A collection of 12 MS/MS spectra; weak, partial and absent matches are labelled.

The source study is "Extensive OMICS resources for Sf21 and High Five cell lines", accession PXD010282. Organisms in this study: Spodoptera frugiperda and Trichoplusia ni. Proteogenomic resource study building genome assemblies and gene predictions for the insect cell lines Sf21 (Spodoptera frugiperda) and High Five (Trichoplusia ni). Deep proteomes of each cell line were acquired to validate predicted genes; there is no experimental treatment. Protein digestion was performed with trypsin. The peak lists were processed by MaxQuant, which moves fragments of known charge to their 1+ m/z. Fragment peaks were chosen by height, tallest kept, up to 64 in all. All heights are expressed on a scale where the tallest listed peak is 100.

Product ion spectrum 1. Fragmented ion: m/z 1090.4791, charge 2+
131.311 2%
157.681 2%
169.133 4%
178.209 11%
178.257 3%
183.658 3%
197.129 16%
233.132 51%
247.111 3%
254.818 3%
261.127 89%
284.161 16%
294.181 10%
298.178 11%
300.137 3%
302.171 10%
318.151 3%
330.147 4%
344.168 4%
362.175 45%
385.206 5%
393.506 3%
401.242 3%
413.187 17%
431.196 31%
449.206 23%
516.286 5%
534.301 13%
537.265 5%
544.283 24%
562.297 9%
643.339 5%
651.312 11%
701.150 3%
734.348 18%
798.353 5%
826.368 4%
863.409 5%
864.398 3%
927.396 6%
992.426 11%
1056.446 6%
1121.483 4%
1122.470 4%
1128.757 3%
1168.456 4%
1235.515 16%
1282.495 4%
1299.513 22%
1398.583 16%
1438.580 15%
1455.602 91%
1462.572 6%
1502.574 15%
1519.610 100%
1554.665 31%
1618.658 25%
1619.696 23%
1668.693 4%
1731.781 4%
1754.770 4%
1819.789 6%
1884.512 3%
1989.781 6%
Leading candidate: M[+15.9949]LTSIVGYNEEEM[+15.9949]NNEFK
P(correct): 99%
Other possibilities: none
Ions assigned:
* 197.129 = b2-CH4SO
* 233.132 = a2
* 261.127 = b2
* 284.161 = internal-LTS-H2O
* 294.181 = y2
* 298.178 = b3-CH4SO
* 302.171 = internal-LTS
* 344.168 = b3-H2O
* 362.175 = b3
* 385.206 = b4-CH4SO
* 401.242 = internal-TSIV
* 431.196 = b4-H2O
* 449.206 = b4
* 537.265 = y4
* 544.283 = b5-H2O
* 562.297 = b5
* 643.339 = b6-H2O
* 651.312 = y5
* 734.348 = y6-CH4SO
* 798.353 = y6
* 927.396 = y7
* 1056.446 = y8
* 1121.483 = y9-CH4SO
* 1168.456 = y9-NH3
* 1235.515 = y10-CH4SO
* 1282.495 = y10-NH3
* 1299.513 = y10
* 1398.583 = y11-CH4SO
* 1455.602 = y12-CH4SO
* 1462.572 = y11
* 1502.574 = y12-NH3
* 1519.610 = y12
* 1554.665 = y13-CH4SO
* 1618.658 = y13
* 1731.781 = y14

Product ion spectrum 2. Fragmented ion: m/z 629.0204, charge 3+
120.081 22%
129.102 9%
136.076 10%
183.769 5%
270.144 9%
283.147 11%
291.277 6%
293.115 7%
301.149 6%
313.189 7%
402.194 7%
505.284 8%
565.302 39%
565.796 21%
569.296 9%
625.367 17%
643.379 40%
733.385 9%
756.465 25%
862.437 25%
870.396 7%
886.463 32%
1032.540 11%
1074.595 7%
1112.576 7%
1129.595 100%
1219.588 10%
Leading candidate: KLSVNTIPGIEEVNMIK
P(correct): 90%
Other possibilities: none
Ions assigned:
* 129.102 = y1-H2O
* 301.149 = internal-SVN
* 313.189 = b6-H2O 2+
* 505.284 = y4
* 565.302 = y10 2+
* 625.367 = b6-H2O
* 643.379 = b6
* 756.465 = b7
* 862.437 = y7
* 1032.540 = y9
* 1112.576 = y10-NH3
* 1129.595 = y10

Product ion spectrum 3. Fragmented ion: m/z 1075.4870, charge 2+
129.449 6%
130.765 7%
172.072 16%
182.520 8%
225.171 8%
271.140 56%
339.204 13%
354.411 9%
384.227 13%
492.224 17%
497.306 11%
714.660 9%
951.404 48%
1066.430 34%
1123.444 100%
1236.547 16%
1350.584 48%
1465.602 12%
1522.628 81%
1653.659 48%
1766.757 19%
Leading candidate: GNVLLMGDNIGDAGMAEGMER
P(correct): 99%
Other possibilities: none
Ions assigned:
* 172.072 = b2
* 271.140 = b3
* 384.227 = b4
* 492.224 = y4
* 497.306 = b5
* 951.404 = y9
* 1066.430 = y10
* 1123.444 = y11
* 1236.547 = y12
* 1350.584 = y13
* 1465.602 = y14
* 1522.628 = y15
* 1653.659 = y16
* 1766.757 = y17

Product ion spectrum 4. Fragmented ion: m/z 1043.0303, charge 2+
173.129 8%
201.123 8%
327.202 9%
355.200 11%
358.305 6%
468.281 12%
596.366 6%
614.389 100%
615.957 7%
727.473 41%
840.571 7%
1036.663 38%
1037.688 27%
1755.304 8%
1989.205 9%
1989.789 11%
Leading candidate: GNQDAEEM[+15.9949]GTPVILPTGVLK
P(correct): 60%
Other possibilities: none
Ions assigned:
* 355.200 = internal-GTPV
* 468.281 = internal-PTGVL
* 596.366 = y6-H2O
* 614.389 = y6
* 727.473 = y7
* 840.571 = y8
* 1036.663 = y10

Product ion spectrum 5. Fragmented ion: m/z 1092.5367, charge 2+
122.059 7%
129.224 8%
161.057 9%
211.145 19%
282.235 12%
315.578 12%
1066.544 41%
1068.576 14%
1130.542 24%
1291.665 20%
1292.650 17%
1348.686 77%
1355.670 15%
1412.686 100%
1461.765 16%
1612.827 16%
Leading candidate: TEPLMSLGPQPTPEM[+15.9949]EAIAR
P(correct): 60%
Other possibilities: none
Ions assigned:
* 1130.542 = y10
* 1291.665 = y12-CH4SO
* 1348.686 = y13-CH4SO
* 1355.670 = y12
* 1412.686 = y13
* 1461.765 = y14-CH4SO
* 1612.827 = y15

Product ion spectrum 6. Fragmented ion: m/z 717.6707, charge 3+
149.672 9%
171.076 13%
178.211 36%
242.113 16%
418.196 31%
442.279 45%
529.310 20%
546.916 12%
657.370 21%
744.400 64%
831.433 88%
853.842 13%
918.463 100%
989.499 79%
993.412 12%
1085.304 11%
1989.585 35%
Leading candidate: TSAGTPMEQSTAASSSQSPVAR
P(correct): 90%
Other possibilities: none
Ions assigned:
* 171.076 = b2-H2O
* 242.113 = b3-H2O
* 418.196 = b5
* 442.279 = y4
* 529.310 = y5
* 657.370 = y6
* 744.400 = y7
* 831.433 = y8
* 918.463 = y9
* 989.499 = y10

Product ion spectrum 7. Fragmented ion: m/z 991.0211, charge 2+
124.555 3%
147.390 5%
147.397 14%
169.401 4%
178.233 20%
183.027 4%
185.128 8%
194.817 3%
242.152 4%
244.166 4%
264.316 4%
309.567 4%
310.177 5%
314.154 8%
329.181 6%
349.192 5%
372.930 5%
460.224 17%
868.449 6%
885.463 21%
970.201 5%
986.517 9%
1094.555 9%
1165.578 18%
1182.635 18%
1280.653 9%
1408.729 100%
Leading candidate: MSLQLPEPVTPSASEVAPK
P(correct): 90%
Other possibilities: none
Ions assigned:
* 242.152 = internal-LQ
* 244.166 = y2
* 314.154 = b3-H2O
* 329.181 = internal-SLQ
* 460.224 = b4
* 868.449 = y9-NH3
* 885.463 = y9
* 986.517 = y10
* 1182.635 = y12
* 1280.653 = b12
* 1408.729 = y14

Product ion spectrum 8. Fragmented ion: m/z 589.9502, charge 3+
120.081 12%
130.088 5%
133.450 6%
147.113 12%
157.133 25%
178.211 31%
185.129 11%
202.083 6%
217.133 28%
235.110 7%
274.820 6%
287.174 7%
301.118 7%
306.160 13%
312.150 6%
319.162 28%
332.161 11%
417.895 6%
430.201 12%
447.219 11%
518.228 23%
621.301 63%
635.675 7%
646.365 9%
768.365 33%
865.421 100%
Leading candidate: AINSPFSADPFSVEMR
P(correct): 90%
Other possibilities: none
Ions assigned:
* 120.081 = immonium F
* 157.133 = a2
* 185.129 = b2
* 202.083 = internal-NS
* 306.160 = y2
* 332.161 = internal-SPF
* 621.301 = y5
* 768.365 = y6
* 865.421 = y7

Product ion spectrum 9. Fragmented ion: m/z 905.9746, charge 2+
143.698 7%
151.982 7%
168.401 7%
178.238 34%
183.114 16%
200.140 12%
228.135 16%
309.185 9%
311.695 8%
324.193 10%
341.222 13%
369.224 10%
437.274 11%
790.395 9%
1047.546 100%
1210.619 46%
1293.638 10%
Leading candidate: QVLLM[+15.9949]YPIMSTGNTVK
P(correct): 90%
Other possibilities: none
Ions assigned:
* 200.140 = a2
* 228.135 = b2
* 324.193 = b3-NH3
* 341.222 = b3
* 437.274 = b4-NH3
* 1047.546 = y10
* 1210.619 = y11
* 1293.638 = b11

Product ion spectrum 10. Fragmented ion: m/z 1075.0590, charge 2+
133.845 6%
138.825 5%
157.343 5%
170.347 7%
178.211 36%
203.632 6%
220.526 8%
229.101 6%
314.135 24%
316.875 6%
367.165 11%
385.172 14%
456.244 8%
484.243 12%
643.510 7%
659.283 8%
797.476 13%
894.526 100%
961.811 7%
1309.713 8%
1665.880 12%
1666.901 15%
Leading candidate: SPEAVPMETEALPPPLETIK
P(correct): 90%
Other possibilities: none
Ions assigned:
* 229.101 = internal-PM
* 314.135 = b3
* 367.165 = b4-H2O
* 385.172 = b4
* 456.244 = a5
* 484.243 = b5
* 797.476 = y7
* 894.526 = y8
* 1665.880 = y15

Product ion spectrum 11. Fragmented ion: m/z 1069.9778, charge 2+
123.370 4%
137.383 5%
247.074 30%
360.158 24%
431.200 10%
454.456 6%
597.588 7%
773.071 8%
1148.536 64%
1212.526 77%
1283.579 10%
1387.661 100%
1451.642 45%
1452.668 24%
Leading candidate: DMLAEQPAAPSYGSAAQM[+15.9949]ER
P(correct): 90%
Other possibilities: none
Ions assigned:
* 247.074 = b2
* 360.158 = b3
* 431.200 = b4
* 1148.536 = y11-CH4SO
* 1212.526 = y11
* 1283.579 = y12
* 1387.661 = y14-CH4SO
* 1451.642 = y14

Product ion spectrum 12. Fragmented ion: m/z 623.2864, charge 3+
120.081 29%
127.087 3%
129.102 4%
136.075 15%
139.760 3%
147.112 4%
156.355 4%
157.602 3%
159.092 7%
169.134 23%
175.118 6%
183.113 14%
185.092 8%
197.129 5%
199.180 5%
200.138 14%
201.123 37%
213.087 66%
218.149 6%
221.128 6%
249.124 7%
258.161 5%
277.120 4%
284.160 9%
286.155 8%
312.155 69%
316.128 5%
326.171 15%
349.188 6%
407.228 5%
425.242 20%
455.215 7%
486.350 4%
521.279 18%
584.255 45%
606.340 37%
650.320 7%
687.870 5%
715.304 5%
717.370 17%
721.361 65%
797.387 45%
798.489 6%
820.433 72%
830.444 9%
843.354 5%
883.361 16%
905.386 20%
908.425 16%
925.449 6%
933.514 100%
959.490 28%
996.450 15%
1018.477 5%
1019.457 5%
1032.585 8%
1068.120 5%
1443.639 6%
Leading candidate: EVPVEEEMQFETAMAK
P(correct): 99%
Other possibilities: none
Ions assigned:
* 120.081 = immonium F
* 129.102 = y1-H2O
* 147.112 = y1
* 200.138 = y2-H2O
* 201.123 = a2
* 218.149 = y2
* 326.171 = b3
* 349.188 = y3
* 407.228 = b4-H2O
* 425.242 = b4
* 455.215 = internal-PVEE
* 521.279 = y5
* 584.255 = y10-H2O 2+
* 650.320 = y6
* 797.387 = y7
* 908.425 = y8-NH3
* 925.449 = y8
* 1443.639 = y12